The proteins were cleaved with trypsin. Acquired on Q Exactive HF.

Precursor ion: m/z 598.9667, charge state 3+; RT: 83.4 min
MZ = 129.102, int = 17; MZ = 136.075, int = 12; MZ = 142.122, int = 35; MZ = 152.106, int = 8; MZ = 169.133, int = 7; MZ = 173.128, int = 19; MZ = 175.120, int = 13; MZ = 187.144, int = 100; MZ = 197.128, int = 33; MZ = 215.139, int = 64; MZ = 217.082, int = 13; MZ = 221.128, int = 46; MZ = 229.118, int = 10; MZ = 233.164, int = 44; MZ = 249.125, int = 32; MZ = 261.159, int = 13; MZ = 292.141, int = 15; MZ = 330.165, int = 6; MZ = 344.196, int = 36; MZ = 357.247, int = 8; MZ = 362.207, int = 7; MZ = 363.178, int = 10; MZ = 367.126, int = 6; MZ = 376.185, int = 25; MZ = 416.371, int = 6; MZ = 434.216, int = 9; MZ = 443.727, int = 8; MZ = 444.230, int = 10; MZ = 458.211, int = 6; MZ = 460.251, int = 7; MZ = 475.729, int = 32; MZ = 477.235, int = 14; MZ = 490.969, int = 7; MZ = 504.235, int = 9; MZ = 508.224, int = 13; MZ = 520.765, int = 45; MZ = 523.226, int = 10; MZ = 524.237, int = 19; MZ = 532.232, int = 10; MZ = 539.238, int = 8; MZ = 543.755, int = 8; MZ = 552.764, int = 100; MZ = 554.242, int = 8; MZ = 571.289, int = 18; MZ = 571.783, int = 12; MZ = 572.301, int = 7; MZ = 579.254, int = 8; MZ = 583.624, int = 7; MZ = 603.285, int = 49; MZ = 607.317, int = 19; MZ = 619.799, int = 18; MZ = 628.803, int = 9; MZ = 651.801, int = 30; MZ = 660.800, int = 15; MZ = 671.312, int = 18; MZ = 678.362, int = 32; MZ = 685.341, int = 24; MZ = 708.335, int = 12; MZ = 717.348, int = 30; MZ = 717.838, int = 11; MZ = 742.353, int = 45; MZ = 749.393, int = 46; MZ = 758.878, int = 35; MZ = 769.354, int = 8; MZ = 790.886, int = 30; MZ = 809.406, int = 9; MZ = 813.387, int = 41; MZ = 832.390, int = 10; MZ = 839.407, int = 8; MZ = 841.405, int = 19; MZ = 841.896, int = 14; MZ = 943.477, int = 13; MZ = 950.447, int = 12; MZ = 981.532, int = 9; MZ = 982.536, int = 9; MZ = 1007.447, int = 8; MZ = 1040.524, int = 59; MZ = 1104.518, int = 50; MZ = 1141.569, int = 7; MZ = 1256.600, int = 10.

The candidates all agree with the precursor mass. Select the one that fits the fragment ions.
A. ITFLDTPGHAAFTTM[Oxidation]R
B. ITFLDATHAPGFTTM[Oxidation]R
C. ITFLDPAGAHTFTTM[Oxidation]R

(A)

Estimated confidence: 0.99
Peak assignments: 175.120 is y1+, 187.144 is a2+, 197.128 is b2-H2O+, 215.139 is b2+, 217.082 is internal DT, 229.118 is internal LD, 233.164 is internal FL-CO, 261.159 is internal FL, 292.141 is internal PGH, 330.165 is internal LDT, 344.196 is b3-H2O+, 362.207 is b3+, 363.178 is internal PGHA, 376.185 is internal FLD, 434.216 is internal PGHAA, 443.727 is y8-CH4SO++, 460.251 is y4-CH4SO+, 475.729 is y8++, 477.235 is internal TFLD, 504.235 is y9++, 520.765 is y10-CH4SO++, 543.755 is y10-H2O++, 552.764 is y10++, 571.289 is y11-CH4SO++, 572.301 is b5-H2O+, 603.285 is y11++, 607.317 is y5-CH4SO+, 628.803 is y12-CH4SO++, 651.801 is y12-H2O++, 660.800 is y12++, 671.312 is y5+, 685.341 is y13-CH4SO++, 708.335 is y13-H2O++, 717.348 is y13++, 742.353 is y6+, 749.393 is y7-CH4SO+, 758.878 is y14-CH4SO++, 790.886 is y14++, 809.406 is y15-CH4SO++, 813.387 is y7+, 832.390 is y15-H2O++, 841.405 is y15++, 943.477 is y9-CH4SO+, 950.447 is y8+, 1040.524 is y10-CH4SO+, 1104.518 is y10+, 1141.569 is y11-CH4SO+, 1256.600 is y12-CH4SO+